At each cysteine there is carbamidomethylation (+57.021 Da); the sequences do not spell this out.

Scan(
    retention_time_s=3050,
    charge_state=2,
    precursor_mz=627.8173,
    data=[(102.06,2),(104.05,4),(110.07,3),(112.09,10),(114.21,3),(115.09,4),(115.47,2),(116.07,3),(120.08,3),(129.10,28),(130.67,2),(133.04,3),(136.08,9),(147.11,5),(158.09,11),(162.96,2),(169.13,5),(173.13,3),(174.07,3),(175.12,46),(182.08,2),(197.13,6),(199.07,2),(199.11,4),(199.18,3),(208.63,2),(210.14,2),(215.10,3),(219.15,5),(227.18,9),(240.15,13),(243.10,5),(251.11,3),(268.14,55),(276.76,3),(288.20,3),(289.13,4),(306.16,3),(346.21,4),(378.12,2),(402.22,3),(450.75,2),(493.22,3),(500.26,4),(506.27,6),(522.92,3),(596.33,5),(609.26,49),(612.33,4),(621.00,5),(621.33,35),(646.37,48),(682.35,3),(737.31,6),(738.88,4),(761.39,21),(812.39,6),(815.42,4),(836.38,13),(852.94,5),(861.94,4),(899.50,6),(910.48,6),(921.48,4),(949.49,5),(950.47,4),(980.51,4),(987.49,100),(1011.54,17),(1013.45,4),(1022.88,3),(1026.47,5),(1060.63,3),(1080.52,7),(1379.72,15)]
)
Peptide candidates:
* [-17.0265]-QRPEDQVLMR: 0.99
Mods: cyclisation to pyroglutamate on the N-terminus
Chemical formula: C52H87N17O17S
Calculated mass: 1253.6187 Da
Intensity explained: 58%
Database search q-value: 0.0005
Protein: Male fertility factor kl5 (kl-5, Q5LJN5)
Protein's organism: Drosophila melanogaster
Order taken from the database: Q1-R2, P3-E4
Fragment matches: y8 = 987.49, b2 = 268.14, b5 = 609.26, y5 = 646.37, y1 = 175.12, y6 = 761.39, b7 = 836.38, a2 = 240.15, y1-NH3 = 158.09, immonium R-NH3 = 112.09, b9 = 1080.52, b6 = 737.31, b8 = 949.49, immonium M = 104.05, y2-NH3 = 289.13, a8 = 921.48, y3-NH3 = 402.22, b2-NH3 = 251.11, y2 = 306.16, immonium E = 102.06

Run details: Species of origin: Drosophila melanogaster. Cleaved with trypsin. MS instrument: Q Exactive.